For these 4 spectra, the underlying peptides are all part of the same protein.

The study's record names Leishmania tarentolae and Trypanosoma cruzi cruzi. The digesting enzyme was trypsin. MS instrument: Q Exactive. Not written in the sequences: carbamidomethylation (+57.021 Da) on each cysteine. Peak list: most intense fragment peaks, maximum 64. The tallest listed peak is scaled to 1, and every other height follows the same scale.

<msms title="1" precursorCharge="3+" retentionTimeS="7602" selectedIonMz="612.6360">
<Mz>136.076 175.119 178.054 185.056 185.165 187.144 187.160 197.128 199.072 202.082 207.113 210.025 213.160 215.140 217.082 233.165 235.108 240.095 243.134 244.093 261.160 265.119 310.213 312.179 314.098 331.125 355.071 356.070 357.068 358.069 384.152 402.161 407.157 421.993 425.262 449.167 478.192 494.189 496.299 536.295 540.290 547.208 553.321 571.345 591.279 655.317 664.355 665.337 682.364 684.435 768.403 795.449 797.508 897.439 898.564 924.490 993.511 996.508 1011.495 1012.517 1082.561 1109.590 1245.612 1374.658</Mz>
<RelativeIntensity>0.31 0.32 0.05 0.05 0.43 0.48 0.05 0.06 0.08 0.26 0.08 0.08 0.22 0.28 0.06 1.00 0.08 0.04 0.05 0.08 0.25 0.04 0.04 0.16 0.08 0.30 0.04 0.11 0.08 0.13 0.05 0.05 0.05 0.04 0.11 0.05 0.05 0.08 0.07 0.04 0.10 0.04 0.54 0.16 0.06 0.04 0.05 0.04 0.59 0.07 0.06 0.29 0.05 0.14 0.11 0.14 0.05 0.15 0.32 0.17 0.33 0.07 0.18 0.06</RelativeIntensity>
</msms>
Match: LFSNEYASEIEGALHR
Conf.: near certain
Peak annotations: 175.119 (y1+); 312.179 (y2+); 425.262 (y3+); 496.299 (y4+); 553.321 (y5+); 682.364 (y6+); 795.449 (y7+); 924.490 (y8+); 1082.561 (y10+); 1374.658 (y12+); 261.160 (b2+); 591.279 (b5+); 536.295 (y5-NH3+); 664.355 (y6-H2O+); 665.337 (y6-NH3+); 993.511 (y9-H2O+); 233.165 (a2+); 199.072 (int(SE-H2O)); 202.082 (int(SN)); 207.113 (int(FS-CO)); 215.140 (int(EI-CO)); 217.082 (int(SE)); 235.108 (int(FS)); 243.134 (int(EI)); 244.093 (int(NE)); 331.125 (int(SNE)); 407.157 (int(NEY)); 478.192 (int(FSNE)); 494.189 (int(SNEY)); 136.076 (immonium Y)
Probable second peptide in the scan: LVLDGTQLVELDHIDR/3 at m/z 612.67, with 213.160 (b2+); 540.290 (y4+); 655.317 (y5+); 768.403 (y6+); 897.439 (y7+); 996.508 (y8+); 1109.590 (y9+)

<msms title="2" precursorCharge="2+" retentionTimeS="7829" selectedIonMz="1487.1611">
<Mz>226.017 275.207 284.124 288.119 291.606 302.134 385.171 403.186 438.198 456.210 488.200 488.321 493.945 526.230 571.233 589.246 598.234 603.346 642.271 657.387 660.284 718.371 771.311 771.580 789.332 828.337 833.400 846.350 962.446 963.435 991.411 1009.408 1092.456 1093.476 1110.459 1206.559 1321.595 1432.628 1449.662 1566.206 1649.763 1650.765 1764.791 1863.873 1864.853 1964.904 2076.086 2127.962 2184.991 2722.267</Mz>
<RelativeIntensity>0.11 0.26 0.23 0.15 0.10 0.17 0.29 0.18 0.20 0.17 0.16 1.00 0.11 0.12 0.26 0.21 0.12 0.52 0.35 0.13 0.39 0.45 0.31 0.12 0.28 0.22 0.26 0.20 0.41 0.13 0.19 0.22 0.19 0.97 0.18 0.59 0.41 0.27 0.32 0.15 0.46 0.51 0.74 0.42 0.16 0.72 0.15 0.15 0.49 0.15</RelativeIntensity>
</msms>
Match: ATETADAEGYTVDSLQDIMEDDDGGVKK
Conf.: near certain
Peak annotations: 275.207 (y2+); 488.321 (y5+); 603.346 (y6+); 718.371 (y7+); 833.400 (y8+); 962.446 (y9+); 1093.476 (y10+); 1206.559 (y11+); 1321.595 (y12+); 1449.662 (y13+); 1649.763 (y15+); 1764.791 (y16+); 1863.873 (y17+); 1964.904 (y18+); 2127.962 (y19+); 2184.991 (y20+); 302.134 (b3+); 403.186 (b4+); 589.246 (b6+); 660.284 (b7+); 789.332 (b8+); 846.350 (b9+); 1009.408 (b10+); 1110.459 (b11+); 1432.628 (y13-NH3+); 284.124 (b3-H2O+); 385.171 (b4-H2O+); 456.210 (b5-H2O+); 571.233 (b6-H2O+); 642.271 (b7-H2O+); 771.311 (b8-H2O+); 828.337 (b9-H2O+); 991.411 (b10-H2O+); 1092.456 (b11-H2O+); 288.119 (int(TAD)); 1650.765 (y15+ 13C)

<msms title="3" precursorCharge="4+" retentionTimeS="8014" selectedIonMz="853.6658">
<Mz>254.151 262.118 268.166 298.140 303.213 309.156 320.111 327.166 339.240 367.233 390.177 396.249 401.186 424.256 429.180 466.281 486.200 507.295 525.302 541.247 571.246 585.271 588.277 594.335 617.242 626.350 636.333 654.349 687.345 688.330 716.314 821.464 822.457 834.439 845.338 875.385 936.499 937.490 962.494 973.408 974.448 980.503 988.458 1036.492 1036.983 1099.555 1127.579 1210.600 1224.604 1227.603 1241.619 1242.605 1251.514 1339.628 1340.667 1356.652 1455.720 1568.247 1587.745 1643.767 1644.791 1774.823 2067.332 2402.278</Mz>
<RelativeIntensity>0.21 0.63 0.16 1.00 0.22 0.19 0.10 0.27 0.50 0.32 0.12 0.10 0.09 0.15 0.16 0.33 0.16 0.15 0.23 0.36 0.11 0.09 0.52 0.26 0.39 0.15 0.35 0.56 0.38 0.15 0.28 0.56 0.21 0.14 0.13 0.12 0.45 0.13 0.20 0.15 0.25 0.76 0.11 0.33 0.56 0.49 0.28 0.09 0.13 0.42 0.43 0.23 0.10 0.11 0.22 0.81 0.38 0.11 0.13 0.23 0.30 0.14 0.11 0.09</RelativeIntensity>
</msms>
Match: IGPVGTEPTQFNVPAEMGMVEQYDNLQYKR
Conf.: near certain
Peak annotations: 303.213 (y2+); 466.281 (y3+); 594.335 (y4+); 821.464 (y6+); 936.499 (y7+); 1099.555 (y8+); 1227.603 (y9+); 1356.652 (y10+); 1455.720 (y11+); 1643.767 (y13+); 1774.823 (y14+); 1036.492 (y17++); 268.166 (b3+); 367.233 (b4+); 424.256 (b5+); 525.302 (b6+); 654.349 (b7+); 980.503 (b10+); 1127.579 (b11+); 1241.619 (b12+); 1340.667 (b13+); 1210.600 (y9-NH3+); 1339.628 (y10-NH3+); 507.295 (b6-H2O+); 636.333 (b7-H2O+); 834.439 (b9-H2O+); 962.494 (b10-H2O+); 1224.604 (b12-NH3+); 339.240 (a4+); 626.350 (a7+); 254.151 (int(GPV)); 262.118 (int(FN)); 298.140 (int(PAE)); 309.156 (int(PTQ-H2O)); 320.111 (int(MGM)); 327.166 (int(PTQ)); 390.177 (int(QFN)); 429.180 (int(PAEM)); 486.200 (int(PAEMG)); 588.277 (int(PTQFN)); 617.242 (int(PAEMGM)); 687.345 (int(PTQFNV))

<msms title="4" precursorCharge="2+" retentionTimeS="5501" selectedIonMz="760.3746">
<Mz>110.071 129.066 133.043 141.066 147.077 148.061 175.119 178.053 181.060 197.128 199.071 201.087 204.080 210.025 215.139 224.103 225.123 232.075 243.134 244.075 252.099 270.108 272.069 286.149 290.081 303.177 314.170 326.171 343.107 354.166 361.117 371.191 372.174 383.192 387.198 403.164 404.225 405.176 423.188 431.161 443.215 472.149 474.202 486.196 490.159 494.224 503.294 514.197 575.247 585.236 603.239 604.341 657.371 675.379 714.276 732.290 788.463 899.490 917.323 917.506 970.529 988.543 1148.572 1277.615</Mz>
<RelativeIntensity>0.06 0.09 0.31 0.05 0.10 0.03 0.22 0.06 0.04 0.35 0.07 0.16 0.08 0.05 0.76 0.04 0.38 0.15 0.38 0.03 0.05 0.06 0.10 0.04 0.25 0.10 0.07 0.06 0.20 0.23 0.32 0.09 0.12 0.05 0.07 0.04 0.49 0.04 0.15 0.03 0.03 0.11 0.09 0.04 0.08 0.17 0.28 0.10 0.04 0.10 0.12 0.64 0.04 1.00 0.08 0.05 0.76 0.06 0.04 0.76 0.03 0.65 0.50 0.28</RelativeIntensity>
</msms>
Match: ELECAELATVTQR
Conf.: near certain
Peak annotations: 175.119 (y1+); 303.177 (y2+); 404.225 (y3+); 503.294 (y4+); 604.341 (y5+); 675.379 (y6+); 788.463 (y7+); 917.506 (y8+); 988.543 (y9+); 1148.572 (y10+); 1277.615 (y11+); 243.134 (b2+); 372.174 (b3+); 603.239 (b5+); 732.290 (b6+); 286.149 (y2-NH3+); 387.198 (y3-NH3+); 657.371 (y6-H2O+); 899.490 (y8-H2O+); 970.529 (y9-H2O+); 225.123 (b2-H2O+); 354.166 (b3-H2O+); 514.197 (b4-H2O+); 585.236 (b5-H2O+); 714.276 (b6-H2O+); 215.139 (a2+); 575.247 (a5+); 201.087 (int(AE)); 204.080 (int(CA-CO)); 232.075 (int(CA)); 272.069 (int(EC-H2O)); 290.081 (int(EC)); 314.170 (int(AEL)); 343.107 (int(ECA-H2O)); 361.117 (int(ECA)); 403.164 (int(LEC)); 474.202 (int(LECA)); 490.159 (int(ECAE)); 133.043 (immonium C(cam))

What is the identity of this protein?
Uncharacterized protein (LtaPh_2706400, A0A640KK59, Leishmania tarentolae).

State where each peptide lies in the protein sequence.
LFSNEYASEIEGALHR (530-545), ELECAELATVTQR (586-598), IGPVGTEPTQFNVPAEMGMVEQYDNLQYKR (674-703), ATETADAEGYTVDSLQDIMEDDDGGVKK (864-891).

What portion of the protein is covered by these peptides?
They cover 87 of 891 residues (10%).